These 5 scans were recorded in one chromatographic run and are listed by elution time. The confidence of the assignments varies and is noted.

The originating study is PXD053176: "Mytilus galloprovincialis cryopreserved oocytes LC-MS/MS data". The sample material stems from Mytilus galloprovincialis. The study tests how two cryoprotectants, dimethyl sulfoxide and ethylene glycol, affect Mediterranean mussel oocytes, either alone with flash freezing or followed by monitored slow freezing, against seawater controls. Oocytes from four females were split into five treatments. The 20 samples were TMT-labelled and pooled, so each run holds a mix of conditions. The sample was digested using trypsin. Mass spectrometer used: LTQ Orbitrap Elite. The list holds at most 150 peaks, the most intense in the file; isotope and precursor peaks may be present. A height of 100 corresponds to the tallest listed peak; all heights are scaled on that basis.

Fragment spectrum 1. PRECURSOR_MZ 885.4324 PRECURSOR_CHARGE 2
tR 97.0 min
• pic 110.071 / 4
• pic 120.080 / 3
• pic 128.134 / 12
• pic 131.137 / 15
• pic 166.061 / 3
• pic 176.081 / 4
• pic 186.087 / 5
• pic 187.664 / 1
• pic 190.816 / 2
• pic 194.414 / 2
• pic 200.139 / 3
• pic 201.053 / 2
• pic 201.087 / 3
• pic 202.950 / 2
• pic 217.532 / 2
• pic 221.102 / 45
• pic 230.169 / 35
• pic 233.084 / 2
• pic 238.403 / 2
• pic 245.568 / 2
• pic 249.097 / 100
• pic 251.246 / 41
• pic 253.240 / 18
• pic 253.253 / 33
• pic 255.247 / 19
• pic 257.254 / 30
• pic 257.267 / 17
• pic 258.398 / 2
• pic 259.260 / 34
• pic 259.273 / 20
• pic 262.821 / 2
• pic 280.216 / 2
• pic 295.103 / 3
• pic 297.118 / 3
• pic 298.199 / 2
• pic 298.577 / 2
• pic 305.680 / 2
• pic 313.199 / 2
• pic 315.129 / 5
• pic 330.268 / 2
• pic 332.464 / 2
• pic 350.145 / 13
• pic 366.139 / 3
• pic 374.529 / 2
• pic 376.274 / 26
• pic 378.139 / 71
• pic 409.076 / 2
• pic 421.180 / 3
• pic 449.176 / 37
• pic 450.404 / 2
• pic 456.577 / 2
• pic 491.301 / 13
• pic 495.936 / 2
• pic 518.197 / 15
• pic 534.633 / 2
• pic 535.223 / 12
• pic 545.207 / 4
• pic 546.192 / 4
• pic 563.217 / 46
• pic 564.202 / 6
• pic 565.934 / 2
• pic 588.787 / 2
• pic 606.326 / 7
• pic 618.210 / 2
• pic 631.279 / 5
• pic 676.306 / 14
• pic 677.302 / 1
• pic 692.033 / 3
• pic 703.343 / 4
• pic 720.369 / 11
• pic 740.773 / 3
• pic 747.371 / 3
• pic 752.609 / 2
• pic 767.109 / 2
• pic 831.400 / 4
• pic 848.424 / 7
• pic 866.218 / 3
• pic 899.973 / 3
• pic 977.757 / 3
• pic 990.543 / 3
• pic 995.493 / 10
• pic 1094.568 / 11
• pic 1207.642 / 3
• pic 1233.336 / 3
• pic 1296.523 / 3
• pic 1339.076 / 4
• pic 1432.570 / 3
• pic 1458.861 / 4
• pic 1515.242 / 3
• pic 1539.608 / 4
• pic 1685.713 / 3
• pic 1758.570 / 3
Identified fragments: -
Sequence: no reliable match

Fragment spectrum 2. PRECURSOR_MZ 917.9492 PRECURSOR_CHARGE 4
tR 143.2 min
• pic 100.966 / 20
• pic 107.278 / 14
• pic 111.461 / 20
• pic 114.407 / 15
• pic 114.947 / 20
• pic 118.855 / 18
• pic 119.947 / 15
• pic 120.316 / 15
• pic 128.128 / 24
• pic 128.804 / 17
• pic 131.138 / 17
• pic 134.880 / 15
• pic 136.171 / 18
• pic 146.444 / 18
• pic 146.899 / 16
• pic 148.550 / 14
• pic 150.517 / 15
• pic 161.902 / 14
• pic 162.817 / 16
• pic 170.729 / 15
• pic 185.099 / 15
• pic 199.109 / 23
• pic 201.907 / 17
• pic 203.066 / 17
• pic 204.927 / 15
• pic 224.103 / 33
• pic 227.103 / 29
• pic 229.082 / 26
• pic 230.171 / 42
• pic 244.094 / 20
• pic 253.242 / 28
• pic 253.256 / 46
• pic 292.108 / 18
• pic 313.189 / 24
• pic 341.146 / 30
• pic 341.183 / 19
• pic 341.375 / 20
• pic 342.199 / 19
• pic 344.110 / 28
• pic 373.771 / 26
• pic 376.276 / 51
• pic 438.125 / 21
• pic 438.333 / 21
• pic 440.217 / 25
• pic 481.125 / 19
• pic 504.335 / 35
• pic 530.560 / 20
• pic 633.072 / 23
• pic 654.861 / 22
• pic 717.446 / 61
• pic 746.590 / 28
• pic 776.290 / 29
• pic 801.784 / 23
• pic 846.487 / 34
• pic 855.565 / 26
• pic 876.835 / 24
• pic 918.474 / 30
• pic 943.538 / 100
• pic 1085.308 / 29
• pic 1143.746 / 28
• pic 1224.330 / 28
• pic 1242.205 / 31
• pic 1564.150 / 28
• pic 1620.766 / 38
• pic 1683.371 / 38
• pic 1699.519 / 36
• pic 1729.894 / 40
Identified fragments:
mz,ion
376.276,y1
504.335,y2
717.446,y4
846.487,y5
943.538,y6
229.082,b2
344.110,b3
244.094,internal AGD
341.146,internal PEN
341.183,internal PSGV
440.217,internal VPEN
230.171,whole tag
128.128,tag reporter
131.138,tag reporter
Sequence: (ac)-ADDQNTAGSVAGDALTDQQSSTPLPSGVPENVQK(tmt) (weak, 60%)

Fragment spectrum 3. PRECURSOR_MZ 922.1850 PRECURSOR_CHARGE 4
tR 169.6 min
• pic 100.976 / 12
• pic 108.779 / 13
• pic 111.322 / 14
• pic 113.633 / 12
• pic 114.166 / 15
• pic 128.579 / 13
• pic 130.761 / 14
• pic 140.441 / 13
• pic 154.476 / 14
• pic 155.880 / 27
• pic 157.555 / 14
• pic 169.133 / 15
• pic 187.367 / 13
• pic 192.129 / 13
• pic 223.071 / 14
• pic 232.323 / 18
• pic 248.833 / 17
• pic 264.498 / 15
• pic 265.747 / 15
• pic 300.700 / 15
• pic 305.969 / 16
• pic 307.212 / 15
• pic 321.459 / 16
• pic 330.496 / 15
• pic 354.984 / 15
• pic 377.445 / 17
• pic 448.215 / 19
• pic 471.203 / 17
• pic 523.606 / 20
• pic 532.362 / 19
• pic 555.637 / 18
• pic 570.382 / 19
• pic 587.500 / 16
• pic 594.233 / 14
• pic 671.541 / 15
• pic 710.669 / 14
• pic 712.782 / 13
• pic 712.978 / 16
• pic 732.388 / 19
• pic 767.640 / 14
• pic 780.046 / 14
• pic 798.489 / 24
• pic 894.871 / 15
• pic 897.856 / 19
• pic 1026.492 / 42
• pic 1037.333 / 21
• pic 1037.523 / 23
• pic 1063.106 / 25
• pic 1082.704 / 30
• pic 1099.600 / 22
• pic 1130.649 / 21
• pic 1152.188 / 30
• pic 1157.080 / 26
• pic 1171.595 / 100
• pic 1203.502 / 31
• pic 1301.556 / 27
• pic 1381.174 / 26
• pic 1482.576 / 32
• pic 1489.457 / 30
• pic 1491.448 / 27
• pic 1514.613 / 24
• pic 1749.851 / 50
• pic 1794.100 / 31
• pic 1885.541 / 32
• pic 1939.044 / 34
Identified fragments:
mz,ion
448.215,y4
1203.502,y11
570.382,b4
798.489,b6
1171.595,b9
Sequence: (tmt)-LGLGIDEEDVPVEQATTEEMPPLEGDEDDASR (weak, 60%)

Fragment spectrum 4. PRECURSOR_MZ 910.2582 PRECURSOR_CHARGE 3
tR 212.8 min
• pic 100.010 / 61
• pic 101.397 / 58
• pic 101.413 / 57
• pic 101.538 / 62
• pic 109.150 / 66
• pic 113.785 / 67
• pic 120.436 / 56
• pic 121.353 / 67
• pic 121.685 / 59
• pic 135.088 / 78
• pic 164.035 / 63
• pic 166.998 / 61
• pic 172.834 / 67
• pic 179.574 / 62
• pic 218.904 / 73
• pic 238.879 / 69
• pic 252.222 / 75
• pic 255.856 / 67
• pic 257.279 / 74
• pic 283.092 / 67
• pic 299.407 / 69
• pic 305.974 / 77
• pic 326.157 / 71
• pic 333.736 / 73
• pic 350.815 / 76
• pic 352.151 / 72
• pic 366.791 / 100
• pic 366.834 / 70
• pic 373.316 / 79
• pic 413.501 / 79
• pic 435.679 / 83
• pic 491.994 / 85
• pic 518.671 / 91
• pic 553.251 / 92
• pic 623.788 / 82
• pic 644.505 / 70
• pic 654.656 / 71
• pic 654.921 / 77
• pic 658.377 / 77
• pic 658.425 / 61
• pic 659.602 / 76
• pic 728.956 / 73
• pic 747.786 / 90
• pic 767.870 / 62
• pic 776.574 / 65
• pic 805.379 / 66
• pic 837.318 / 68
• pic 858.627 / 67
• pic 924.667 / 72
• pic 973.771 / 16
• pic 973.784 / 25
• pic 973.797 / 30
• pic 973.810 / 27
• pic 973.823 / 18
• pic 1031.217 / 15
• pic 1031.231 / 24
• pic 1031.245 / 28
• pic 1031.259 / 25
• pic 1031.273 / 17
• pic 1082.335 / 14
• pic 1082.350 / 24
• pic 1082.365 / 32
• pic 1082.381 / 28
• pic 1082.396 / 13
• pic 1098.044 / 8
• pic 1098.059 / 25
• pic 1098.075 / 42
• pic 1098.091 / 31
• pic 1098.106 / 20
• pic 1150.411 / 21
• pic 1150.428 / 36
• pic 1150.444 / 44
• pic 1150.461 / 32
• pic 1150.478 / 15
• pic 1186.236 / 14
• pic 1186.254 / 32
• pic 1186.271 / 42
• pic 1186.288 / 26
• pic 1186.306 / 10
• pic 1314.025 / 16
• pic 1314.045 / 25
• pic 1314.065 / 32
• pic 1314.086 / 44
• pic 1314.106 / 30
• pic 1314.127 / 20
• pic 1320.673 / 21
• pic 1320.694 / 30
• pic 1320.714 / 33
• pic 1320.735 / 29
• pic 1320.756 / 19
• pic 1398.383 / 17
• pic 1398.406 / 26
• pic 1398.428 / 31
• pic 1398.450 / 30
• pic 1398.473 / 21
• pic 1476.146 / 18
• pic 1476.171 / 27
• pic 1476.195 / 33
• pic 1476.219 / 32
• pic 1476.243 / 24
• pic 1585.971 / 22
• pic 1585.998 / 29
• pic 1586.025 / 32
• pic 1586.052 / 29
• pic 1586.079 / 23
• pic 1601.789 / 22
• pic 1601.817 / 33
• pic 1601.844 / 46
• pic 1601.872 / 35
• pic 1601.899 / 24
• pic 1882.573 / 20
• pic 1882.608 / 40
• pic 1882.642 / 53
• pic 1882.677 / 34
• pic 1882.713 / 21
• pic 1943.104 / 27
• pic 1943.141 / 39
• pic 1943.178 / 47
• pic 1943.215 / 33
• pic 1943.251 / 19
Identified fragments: -
Sequence: no confident match

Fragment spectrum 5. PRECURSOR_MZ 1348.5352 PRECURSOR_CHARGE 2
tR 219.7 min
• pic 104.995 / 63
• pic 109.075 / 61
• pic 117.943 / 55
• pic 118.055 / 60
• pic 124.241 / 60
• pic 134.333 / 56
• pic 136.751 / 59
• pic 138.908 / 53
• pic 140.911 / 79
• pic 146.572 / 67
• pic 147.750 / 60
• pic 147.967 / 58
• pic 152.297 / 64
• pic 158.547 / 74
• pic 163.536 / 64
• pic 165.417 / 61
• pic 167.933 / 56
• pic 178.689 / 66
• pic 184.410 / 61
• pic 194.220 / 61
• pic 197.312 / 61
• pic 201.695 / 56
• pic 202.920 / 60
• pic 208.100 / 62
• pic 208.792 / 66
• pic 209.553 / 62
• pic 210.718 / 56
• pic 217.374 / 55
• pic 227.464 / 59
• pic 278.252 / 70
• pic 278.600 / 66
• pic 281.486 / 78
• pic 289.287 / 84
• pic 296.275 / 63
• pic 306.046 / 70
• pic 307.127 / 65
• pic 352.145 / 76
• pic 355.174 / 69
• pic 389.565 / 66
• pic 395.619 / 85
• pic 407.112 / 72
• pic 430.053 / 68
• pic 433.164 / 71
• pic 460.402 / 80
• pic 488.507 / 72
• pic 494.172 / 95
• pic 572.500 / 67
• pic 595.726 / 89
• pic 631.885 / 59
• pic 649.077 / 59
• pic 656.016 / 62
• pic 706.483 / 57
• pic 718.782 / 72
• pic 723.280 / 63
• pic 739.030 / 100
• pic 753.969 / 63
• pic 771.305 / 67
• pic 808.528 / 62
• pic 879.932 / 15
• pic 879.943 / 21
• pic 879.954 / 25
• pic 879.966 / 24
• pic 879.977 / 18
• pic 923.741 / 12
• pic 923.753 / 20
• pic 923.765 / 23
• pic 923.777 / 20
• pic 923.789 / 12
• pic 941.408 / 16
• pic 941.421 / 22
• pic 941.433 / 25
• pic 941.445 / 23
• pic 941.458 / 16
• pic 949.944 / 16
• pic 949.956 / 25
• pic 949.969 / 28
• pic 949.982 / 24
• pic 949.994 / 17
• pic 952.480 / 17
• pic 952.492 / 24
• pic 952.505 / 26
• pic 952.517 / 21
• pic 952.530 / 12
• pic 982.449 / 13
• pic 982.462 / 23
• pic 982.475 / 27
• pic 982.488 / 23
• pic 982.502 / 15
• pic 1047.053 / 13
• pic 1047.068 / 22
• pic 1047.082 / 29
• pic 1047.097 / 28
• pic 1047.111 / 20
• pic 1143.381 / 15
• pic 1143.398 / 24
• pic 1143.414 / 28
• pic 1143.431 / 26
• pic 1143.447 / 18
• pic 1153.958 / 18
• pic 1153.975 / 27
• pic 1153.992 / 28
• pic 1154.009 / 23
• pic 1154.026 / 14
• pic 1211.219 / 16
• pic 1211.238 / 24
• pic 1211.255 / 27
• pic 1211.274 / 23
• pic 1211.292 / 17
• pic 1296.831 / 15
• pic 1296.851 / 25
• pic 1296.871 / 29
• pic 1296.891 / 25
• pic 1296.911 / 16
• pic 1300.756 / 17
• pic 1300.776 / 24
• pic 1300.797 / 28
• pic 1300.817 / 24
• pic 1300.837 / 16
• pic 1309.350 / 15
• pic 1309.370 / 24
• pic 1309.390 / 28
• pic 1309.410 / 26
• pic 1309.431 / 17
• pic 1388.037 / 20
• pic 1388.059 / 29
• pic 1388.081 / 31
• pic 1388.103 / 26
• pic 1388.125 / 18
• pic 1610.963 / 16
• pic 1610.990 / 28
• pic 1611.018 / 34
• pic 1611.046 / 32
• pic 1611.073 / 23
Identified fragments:
mz,ion
723.280,y5
982.475,b6
Sequence: (ac)-MSGC(cam)K(tmt)FPC(cam)SDEQFQC(cam)NNC(cam)R (weak, 50%)